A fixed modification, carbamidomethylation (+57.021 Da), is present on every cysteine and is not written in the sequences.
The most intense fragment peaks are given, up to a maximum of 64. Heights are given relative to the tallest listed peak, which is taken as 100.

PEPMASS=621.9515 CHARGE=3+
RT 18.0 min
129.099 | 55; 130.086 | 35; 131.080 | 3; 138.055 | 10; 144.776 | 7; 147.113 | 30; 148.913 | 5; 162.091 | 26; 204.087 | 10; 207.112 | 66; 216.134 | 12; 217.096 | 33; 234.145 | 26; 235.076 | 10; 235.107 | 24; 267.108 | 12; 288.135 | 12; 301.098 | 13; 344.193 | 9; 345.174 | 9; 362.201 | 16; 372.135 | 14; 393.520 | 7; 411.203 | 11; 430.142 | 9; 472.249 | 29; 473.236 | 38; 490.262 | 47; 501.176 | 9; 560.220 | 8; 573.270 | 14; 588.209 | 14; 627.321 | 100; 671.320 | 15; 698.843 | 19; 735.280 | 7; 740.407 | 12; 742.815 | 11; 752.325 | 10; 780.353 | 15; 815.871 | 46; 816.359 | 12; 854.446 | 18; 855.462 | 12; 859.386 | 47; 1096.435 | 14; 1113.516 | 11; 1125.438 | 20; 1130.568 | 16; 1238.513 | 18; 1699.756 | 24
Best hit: FSAM[Dioxidation]HEFQNLHQQSK, 85% / something else, 15%
Modifications: dioxidation on M4
Molecular formula: C80H118N24O26S
Theoretical neutral mass: 1862.8370 Da
Share of listed intensity explained: 68%
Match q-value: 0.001
Organism: Sordaria macrospora
Neutral mass: 1862.833 Da
Order taken from the database: F1-S2, A3-E6, F7-Q8
Assigned peaks: 147.11 y1 +K, 234.15 y2 +S, 362.20 y3 +Q, 490.26 y4 +Q, 627.32 y5 +H, 740.41 y6 +L, 854.45 y7 +N, 235.11 b2 +FS, 735.28 b6, 815.87 b13^2, 859.39 b14^2 +S, 130.09 y1-NH3, 216.13 y2-H2O, 344.19 y3-H2O, 345.17 y3-NH3, 472.25 y4-H2O, 473.24 y4-NH3, 217.10 b2-H2O, 288.14 b3-H2O, 742.82 b12-H2O^2, 1699.76 b14-H2O, 207.11 a2, 235.08 internal AM[Dioxidation], 267.11 internal HE, 301.10 internal M[Dioxidation]H, 372.14 internal AM[Dioxidation]H, 430.14 internal M[Dioxidation]HE, 501.18 internal AM[Dioxidation]HE

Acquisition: Sample species: Sordaria macrospora. Sample details: strain: R19027 (wild type); genotype: wild type; genome: PRJNA391581; material: mycelium; time: 7 days; medium: BMM liquid medium; method: trypsin digestion, pH 8. The peptides come from proteins digested with trypsin.